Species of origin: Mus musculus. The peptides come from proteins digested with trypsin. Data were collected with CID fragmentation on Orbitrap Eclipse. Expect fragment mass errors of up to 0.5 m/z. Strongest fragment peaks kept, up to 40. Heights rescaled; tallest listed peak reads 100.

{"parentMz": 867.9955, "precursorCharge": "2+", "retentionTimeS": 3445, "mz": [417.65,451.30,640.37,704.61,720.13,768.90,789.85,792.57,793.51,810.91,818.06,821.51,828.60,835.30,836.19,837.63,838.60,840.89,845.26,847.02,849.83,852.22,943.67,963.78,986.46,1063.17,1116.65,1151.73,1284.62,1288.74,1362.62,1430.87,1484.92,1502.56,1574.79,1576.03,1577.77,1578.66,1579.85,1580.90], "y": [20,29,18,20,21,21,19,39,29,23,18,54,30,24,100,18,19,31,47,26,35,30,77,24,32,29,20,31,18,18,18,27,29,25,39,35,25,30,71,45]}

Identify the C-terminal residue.
Lysine, symbol K.

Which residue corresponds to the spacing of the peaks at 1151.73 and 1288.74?
The spacing of 137.01 matches histidine (H), whose residue mass is 137.06.

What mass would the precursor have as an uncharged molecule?
Take the m/z, subtract 1.00728, multiply what remains by 2, and you get 1733.976 Da.

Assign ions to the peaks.
451.30 y1 +K[TMTpro]; 792.57 y5; 1151.73 y8 +LMD; 1288.74 y9 +H; 828.60 b5; 943.67 b6 +D; 1284.62 b10

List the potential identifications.
#1 [TMTpro]-AAHLMDVAGNK[TMTpro] (near certain, 99%)

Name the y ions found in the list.
y1, y5, y8 and y9.

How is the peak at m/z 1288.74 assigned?
m/z 1288.74 is y9: the last 9 residues (HLMDVAGNK), charge 1+.

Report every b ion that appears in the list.
b5, b6 and b10.

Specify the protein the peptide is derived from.
Acyl-CoA dehydrogenase family member 10 (Acad10, Q8K370), residues 977 to 987 (other genes whose proteins hold it: 1).